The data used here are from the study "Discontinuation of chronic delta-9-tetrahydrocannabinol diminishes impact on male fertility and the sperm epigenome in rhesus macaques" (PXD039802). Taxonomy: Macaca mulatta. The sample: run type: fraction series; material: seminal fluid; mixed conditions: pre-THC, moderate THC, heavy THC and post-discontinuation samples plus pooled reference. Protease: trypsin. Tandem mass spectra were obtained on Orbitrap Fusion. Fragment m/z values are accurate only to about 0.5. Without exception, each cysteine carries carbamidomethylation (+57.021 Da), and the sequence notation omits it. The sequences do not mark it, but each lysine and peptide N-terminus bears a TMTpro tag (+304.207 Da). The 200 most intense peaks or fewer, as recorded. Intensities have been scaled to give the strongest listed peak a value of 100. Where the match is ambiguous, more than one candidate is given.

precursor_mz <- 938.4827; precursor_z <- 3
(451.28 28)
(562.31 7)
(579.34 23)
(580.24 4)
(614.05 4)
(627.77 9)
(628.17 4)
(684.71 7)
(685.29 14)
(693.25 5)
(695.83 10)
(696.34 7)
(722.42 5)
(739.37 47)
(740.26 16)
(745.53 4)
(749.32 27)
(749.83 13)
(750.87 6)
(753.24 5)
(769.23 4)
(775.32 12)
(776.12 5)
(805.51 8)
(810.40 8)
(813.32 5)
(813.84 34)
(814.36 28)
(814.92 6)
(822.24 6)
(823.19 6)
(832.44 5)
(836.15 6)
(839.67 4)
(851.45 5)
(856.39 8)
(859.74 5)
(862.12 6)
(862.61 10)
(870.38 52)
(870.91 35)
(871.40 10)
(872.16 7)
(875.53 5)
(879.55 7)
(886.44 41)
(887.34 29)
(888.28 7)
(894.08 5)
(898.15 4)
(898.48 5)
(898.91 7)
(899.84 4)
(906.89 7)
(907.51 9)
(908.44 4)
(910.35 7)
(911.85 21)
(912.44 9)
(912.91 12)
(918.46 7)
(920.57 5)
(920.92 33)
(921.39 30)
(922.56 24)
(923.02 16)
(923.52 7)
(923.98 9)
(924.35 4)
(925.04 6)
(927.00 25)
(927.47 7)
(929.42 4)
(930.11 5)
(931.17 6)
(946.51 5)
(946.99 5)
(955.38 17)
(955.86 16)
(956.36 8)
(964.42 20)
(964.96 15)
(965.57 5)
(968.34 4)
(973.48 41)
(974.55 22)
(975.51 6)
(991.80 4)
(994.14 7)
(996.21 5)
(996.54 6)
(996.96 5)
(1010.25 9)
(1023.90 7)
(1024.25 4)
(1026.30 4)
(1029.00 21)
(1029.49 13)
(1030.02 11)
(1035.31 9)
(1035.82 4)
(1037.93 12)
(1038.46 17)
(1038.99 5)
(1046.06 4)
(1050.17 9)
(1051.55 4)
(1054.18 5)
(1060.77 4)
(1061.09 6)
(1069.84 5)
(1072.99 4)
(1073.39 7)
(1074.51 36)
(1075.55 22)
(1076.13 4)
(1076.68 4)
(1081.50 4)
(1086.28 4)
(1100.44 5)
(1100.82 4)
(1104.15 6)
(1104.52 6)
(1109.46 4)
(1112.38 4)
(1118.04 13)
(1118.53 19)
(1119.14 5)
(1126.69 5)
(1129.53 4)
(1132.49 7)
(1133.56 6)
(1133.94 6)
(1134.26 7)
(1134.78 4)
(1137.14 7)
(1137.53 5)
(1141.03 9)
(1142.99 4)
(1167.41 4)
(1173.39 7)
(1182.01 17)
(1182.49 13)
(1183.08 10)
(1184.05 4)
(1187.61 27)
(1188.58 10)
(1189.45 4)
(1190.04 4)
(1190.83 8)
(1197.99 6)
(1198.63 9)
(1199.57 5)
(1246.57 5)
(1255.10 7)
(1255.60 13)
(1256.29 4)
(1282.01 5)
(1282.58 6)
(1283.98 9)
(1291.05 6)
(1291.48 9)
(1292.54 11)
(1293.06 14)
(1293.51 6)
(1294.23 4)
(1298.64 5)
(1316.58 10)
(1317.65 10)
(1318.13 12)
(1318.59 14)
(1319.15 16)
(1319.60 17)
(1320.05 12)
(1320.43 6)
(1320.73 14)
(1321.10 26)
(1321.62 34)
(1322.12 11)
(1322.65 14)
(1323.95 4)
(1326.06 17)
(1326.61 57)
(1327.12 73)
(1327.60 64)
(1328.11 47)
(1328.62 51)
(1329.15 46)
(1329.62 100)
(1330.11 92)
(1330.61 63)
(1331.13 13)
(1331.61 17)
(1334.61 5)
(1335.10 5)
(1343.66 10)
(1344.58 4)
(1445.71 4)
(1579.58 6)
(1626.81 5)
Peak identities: 451.28 y1 | 579.34 y2 | 739.37 y3 | 886.44 y4 | 973.48 y5 | 1074.51 y6 | 1187.61 y7 | 1316.58 y8 | 1445.71 y9 | 1141.03 y13²⁺ | 693.25 b3 | 627.77 b5²⁺ | 749.32 b7²⁺ | 1626.81 b8 | 813.84 b8²⁺ | 870.38 b9²⁺ | 920.92 b10²⁺ | 964.42 b11²⁺ | 1038.46 b12²⁺ | 1118.53 b13²⁺ | 1182.01 b14²⁺ | 1029.00 b12-H2O²⁺ | 580.24 y2 iso1 | 740.26 y3 iso1 | 887.34 y4 iso1 | 974.55 y5 iso1 | 1075.55 y6 iso1 | 1188.58 y7 iso1 | 1317.65 y8 iso1
Sequence: NNCEKNEELTSFCQK, probability 0.99
Modified residues: only the fixed ones
Mass error: -1.5 ppm
Explained intensity: 25%
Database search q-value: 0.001
Protein: Beta-defensin (LOC106999672, F6QUH0)
Stretches of unproven order: N1-N2, E4-K5